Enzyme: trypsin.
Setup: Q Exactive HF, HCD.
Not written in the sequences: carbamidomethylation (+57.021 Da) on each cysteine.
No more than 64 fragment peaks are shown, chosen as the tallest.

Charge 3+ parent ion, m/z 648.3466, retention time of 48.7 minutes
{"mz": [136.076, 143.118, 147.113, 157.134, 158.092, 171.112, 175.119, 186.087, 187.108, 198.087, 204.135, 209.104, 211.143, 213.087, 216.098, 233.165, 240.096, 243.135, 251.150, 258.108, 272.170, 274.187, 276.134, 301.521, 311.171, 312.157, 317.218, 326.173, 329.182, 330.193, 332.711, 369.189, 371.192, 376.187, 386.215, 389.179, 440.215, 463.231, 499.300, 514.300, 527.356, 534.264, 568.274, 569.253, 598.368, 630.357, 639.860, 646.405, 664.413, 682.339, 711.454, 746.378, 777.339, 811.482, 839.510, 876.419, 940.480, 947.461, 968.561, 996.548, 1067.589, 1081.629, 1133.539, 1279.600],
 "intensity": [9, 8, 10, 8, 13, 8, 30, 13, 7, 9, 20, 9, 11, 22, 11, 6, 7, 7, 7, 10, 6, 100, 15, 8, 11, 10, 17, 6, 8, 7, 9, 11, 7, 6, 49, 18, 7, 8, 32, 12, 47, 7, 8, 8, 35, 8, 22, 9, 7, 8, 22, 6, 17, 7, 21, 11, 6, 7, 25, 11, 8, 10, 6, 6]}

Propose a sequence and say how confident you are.
PDIHAAGDVANAFHPLLGK
Est. probability: 0.99
Runners-up: nothing close

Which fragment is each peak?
[(147.11, "y1"), (187.11, "y2-NH3"), (204.14, "y2"), (213.09, "b2"), (317.22, "y3"), (326.17, "b3"), (332.71, "y6²⁺"), (389.18, "b8²⁺"), (463.23, "b4"), (527.36, "y5"), (534.26, "b5"), (664.41, "y6"), (777.34, "b8"), (811.48, "y7"), (876.42, "b9"), (947.46, "b10"), (996.55, "y9"), (1067.59, "y10"), (1279.60, "b13")]

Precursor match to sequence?
m/z (calc) = 648.3426; error = +6.1 ppm.

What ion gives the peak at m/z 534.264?
m/z 534.264 is labelled b5, which refers to the first 5 residues (PDIHA), charge 1+.

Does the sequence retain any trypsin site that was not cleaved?
The peptide contains none.